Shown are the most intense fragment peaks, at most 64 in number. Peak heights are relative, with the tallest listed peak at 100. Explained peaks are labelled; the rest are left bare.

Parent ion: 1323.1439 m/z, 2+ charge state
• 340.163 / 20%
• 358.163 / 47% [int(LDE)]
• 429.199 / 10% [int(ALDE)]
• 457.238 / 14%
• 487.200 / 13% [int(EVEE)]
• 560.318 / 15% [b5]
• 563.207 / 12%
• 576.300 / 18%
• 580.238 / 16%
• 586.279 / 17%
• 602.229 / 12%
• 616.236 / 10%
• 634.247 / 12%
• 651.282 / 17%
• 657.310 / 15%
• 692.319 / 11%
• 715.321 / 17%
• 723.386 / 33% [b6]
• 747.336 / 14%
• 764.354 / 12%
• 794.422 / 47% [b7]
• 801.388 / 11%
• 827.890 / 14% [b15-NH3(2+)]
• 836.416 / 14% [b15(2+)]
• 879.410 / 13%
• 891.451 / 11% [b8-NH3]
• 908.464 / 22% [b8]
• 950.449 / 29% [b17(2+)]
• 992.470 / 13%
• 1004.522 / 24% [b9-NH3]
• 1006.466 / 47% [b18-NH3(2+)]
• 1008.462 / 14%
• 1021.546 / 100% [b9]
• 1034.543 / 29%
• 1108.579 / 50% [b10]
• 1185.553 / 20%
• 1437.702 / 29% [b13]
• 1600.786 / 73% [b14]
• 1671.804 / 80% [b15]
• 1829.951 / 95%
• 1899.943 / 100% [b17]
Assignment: FAKVNYANISTNNYALDEVEEVAA (90%)
Modified residues: none
Mass error: +2.9 ppm
Explained intensity: 65%
Backbone bonds with an ion: 10 of 23
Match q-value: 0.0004
Observed mass: 2644.273 Da
Stretches of unproven order: F1-N5, T11-N13, L16-D17, E18-A24

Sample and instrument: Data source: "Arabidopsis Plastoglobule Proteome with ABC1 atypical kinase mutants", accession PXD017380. Taxon: Arabidopsis thaliana. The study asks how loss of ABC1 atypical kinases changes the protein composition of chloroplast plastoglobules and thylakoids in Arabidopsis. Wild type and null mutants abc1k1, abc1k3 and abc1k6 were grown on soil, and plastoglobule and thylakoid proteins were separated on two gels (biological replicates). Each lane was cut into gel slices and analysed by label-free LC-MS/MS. Digestion enzyme: trypsin. Acquisition was done on Q Exactive.